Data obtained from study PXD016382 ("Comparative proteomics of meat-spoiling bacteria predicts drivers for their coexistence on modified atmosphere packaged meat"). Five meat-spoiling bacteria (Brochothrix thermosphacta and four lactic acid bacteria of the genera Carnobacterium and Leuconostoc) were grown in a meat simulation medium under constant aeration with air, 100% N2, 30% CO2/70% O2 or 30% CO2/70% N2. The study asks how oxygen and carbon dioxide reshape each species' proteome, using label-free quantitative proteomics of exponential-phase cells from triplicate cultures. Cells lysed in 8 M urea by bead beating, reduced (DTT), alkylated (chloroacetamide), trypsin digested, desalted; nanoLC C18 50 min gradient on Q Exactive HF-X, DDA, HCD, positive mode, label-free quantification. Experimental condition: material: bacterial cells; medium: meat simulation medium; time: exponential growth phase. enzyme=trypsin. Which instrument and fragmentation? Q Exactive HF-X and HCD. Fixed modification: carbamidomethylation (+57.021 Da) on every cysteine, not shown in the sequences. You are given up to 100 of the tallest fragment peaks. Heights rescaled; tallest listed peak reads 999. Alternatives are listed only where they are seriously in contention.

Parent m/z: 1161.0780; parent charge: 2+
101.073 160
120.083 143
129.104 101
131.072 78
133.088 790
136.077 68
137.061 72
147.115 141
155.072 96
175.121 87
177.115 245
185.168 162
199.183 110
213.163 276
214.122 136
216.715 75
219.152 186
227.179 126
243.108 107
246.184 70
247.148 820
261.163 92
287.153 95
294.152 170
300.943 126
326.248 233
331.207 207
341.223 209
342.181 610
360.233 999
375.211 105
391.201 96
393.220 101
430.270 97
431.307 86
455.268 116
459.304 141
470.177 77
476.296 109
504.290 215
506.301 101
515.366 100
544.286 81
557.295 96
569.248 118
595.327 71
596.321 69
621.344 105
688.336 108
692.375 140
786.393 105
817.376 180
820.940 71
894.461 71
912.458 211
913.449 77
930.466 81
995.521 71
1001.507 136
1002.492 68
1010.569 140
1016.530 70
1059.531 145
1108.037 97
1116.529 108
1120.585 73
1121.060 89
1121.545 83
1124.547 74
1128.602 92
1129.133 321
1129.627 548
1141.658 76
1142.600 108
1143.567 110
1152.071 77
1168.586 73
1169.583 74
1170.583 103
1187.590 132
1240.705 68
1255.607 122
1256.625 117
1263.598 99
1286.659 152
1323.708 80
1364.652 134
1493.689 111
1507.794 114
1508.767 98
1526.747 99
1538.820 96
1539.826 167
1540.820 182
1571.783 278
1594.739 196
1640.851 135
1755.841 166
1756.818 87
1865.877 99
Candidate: VFLVCDPGM[+15.9949]VQFGYADLVM[+15.9949]K, probable
Mods: oxidation on M9 and oxidation on M19 | Chemical formula: C105H161N23O30S3 | Precursor mass error: +20.4 ppm | Bonds covered: 11 of 19 | Measured neutral mass: 2320.141 Da
Ions assigned:
101.073 → Imm-Q
120.083 → Imm-F
129.104 → y_1-H2O+
136.077 → Imm-Y
147.115 → y_1+
219.152 → a_2+
247.148 → b_2+
294.152 → y_2+
360.233 → b_3+
375.211 → y_3-H2O+
393.220 → y_3+
431.307 → a_4+
459.304 → b_4+
692.375 → y_6+
912.458 → y_8+
1059.531 → y_9+
1116.529 → b_10-H2O+
1152.071 → prec-H2O++
1169.583 → y_10-H2O+
1170.583 → y_10-H2O+ isotope
1187.590 → y_10+
1286.659 → y_11+